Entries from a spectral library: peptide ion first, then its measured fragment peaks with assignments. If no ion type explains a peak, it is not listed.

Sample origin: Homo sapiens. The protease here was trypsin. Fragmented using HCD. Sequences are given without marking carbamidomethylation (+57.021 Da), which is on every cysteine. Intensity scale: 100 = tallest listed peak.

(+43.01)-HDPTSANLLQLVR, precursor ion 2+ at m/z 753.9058
153.0768 13 a1
175.1189 13 y1
181.0721 15 b1
296.0980 30 b2
515.3309 4 y4
628.4103 10 y5
741.5015 4 y6
745.3938 18 parent-NH3++
855.5419 16 y7
926.5863 17 y8
1013.6071 21 y9
1114.6490 14 y10
1194.6797 4 y11-NH3
1211.7112 100 y11
1326.7450 24 y12
ID confidence: confident, 99%

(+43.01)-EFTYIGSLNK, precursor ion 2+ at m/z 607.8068
84.0452 16 Imm-E-H2O
84.0815 20 Imm-K-NH3
86.0970 78 Imm-L/I
102.0555 34 Imm-E
120.0809 85 Imm-F
129.1021 37 y1-H2O
130.0861 15 y1-NH3
136.0754 23 Imm-Y
145.0606 41 a1
147.1128 40 y1
173.0556 100 b1
228.1341 17 int LN
249.1233 14 int FT
261.1548 23 y2
320.1245 29 b2
403.1605 50 b3-H2O
421.1703 22 b3
461.2699 13 y4
518.2925 64 y5
566.2249 17 b4-H2O
631.3781 67 y6
794.4424 48 y7
895.4912 38 y8
1042.5708 29 y9
ID confidence: confident, 99%

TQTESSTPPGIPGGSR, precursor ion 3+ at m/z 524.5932
155.0816 9 int PG
175.1192 5 y1
212.1034 5 b2-H2O
230.1135 15 b2
231.0966 5 int TE
237.1270 33 y5++
252.1344 10 int PPG
262.1508 7 y2
268.1653 4 int PGI
318.1290 5 int TES
319.1732 3 y3
331.1609 4 b3
365.2183 7 int PPGI
370.7065 14 y8++
376.1940 21 y4
419.2324 58 y9++
442.1921 4 b4-H2O
456.2198 10 y5-NH3
460.2032 3 b4
473.2470 100 y5
529.2280 3 b5-H2O
547.2359 3 b5
643.3530 14 y7
717.3057 5 b7-H2O
740.4046 52 y8
837.4562 9 y9
ID confidence: confident, 99%

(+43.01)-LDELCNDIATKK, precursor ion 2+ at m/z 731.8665
102.0556 13 Imm-E
129.1022 85 a1
130.0864 15 y1-NH3
147.1131 46 y1
157.0975 44 b1
229.1187 35 int DI
245.0771 43 int DE
272.1235 49 b2
358.1603 33 int DEL
376.2568 15 y3
401.1664 78 b3
447.2928 32 y4
531.7795 14 y9++
587.2970 15 y10-H2O++
587.8019 18 y10-NH3++
596.3017 32 y10++
653.8107 74 y11++
723.3491 96 parent-NH3++
789.4435 37 y7
949.4721 100 y8
1062.5483 41 y9
1306.6169 27 y11
ID confidence: confident, 99%